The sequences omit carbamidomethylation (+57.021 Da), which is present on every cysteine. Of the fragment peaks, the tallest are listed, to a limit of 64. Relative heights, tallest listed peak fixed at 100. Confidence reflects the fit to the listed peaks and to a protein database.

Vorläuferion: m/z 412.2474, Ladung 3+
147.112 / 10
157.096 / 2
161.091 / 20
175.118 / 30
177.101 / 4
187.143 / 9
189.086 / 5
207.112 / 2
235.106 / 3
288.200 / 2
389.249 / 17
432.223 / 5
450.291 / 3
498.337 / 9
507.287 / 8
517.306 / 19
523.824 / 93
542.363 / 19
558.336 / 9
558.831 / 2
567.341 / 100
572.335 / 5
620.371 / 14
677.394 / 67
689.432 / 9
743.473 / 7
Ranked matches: {"TSFRLLQTLR": 0.99}
Modifications: none | Precursor mass error: +0.8 ppm | Bond coverage: 8 of 9 | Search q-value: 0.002 | Stretches of unproven order: none
Marked peaks:
- y9^2, 567.341
- y8^2, 523.824
- y1, 175.118
- a2, 161.091
- y4, 517.306
- y3, 389.249
- y9-H2O^2, 558.336
- y6, 743.473
- b2, 189.086
- int SF, 235.106
- y7^2, 450.291
- y2, 288.200
- y9-NH3^2, 558.831
- int SF-CO, 207.112

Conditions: The proteins underwent trypsin digestion. These spectra were measured on Q Exactive.